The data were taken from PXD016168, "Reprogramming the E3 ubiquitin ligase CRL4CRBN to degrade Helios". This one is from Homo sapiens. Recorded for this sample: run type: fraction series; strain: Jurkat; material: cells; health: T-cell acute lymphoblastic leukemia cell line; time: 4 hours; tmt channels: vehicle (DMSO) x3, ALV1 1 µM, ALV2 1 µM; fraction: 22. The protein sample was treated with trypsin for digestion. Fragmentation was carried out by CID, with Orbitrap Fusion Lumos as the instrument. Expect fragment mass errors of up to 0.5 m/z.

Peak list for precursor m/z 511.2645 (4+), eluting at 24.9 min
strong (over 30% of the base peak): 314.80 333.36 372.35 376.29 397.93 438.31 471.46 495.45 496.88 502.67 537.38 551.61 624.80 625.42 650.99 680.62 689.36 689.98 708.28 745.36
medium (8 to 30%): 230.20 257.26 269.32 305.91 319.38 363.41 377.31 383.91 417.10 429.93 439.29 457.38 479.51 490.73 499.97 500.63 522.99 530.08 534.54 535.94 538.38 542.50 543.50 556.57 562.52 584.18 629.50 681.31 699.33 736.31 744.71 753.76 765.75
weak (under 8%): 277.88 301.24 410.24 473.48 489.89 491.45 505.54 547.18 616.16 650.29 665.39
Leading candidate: [TMT6plex]-AHVQEFGSVDDDHK[TMT6plex]
How sure: high, 99%
Mods: a TMT 6/10/11-plex tag on the N-terminus and a TMT 6/10/11-plex tag on K14; Theoretical neutral mass: 2041.0271 Da; Intensity explained: 58%; Backbone bonds with an ion: 13 of 13; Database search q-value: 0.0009; Protein: Kinesin light chain 4 (KLC4, Q9NSK0); Precursor neutral mass: 2041.029 Da
Annotation: y1 +K[TMT6plex] = 376.29, y2^2 +H = 257.26, y4^2 +DD = 372.35, y5^2 +D = 429.93, y6^2 +V = 479.51, y7^2 +S = 522.99, y8^2 +G = 551.61, y9^2 +F = 624.80, y10^2 +E = 689.36, y11^2 +Q = 753.76, y11^3 = 502.67, b1 +[TMT6plex]-A = 301.24, b2 +H = 438.31, b3 +V = 537.38, b3^2 = 269.32, b4 +Q = 665.39, b4^2 = 333.36, b5^2 +E = 397.93, b6^2 +F = 471.46, b7^2 +G = 499.97, b8^2 +S = 543.50, b10^2 +VD = 650.29, b11^2 +D = 708.28, b12^2 +D = 765.75, y2-H2O = 495.45, a2 = 410.24, y1+i = 377.31, b2+i = 439.29, b3+i = 538.38